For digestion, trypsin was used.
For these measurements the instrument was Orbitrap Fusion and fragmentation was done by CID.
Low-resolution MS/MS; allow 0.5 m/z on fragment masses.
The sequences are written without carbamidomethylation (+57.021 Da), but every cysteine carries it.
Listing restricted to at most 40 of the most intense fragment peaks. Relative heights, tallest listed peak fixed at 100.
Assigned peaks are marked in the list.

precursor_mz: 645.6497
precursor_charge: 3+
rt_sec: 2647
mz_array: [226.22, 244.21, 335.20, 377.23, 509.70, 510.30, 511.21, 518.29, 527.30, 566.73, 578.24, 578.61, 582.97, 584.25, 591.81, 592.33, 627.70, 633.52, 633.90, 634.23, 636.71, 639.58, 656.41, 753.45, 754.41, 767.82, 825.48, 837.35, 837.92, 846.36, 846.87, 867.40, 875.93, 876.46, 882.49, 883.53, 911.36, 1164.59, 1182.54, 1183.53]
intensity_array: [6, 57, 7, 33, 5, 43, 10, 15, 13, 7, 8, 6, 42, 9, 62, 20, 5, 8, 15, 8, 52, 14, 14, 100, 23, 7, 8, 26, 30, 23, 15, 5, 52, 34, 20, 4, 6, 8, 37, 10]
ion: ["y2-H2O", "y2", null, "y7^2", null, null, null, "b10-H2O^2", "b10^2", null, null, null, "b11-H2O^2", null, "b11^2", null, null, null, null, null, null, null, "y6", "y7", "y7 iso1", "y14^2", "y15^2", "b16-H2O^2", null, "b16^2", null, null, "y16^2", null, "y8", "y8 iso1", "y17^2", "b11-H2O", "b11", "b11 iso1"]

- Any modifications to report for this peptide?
  Negative.

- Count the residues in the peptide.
  Length: 18 residues.

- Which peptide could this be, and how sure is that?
  1. LATDTAHQSQEPPSLDPK (99%)